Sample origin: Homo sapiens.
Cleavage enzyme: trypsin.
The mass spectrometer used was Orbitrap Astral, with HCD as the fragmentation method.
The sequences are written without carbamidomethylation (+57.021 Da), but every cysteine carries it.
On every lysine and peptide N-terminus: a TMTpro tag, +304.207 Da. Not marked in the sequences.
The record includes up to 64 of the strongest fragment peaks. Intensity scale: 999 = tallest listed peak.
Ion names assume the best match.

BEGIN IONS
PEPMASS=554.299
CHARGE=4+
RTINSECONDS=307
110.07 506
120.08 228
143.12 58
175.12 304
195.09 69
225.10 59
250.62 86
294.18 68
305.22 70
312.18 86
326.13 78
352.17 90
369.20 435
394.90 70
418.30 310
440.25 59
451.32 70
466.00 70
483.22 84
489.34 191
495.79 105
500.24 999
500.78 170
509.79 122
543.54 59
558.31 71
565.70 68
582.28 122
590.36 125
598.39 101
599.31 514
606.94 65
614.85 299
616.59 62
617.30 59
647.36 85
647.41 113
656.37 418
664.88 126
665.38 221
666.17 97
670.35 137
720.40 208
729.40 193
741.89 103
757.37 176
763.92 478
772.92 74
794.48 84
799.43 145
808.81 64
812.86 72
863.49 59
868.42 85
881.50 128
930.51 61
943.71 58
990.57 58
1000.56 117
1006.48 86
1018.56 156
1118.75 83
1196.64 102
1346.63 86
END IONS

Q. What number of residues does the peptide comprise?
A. It has 18 residues.

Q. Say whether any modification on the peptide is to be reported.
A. No.

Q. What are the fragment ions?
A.
ion	m/z
immonium H	110.07
immonium F	120.08
y1	175.12
int GH	195.09
int SH	225.10
y4++	250.62
cleaved tag	305.22
y2	312.18
int MGH	326.13
y3-NH3	352.17
y3	369.20
b1	418.30
int PLTQ	440.25
b2	489.34
y4	500.24
b7-H2O++	500.78
b7++	509.79
b8++	558.31
y5-NH3	582.28
y5	599.31
b9++	614.85
b4	647.41
b10-H2O++	656.37
b10++	665.38
y6	670.35
b11-H2O++	720.40
b11++	729.40
y7	757.37
b12-H2O++	763.92
b12++	772.92
b5	794.48
b13-H2O++	799.43
b6-H2O	863.49
b6	881.50
a7	990.57
b7-H2O	1000.56
b7	1018.56

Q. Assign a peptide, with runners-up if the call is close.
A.
#1 LATGFSHPLTQSAVMGHR [99%]

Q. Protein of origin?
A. Cytochrome b-245 chaperone 1 (CYBC1, Q9BQA9), residues 130 to 147.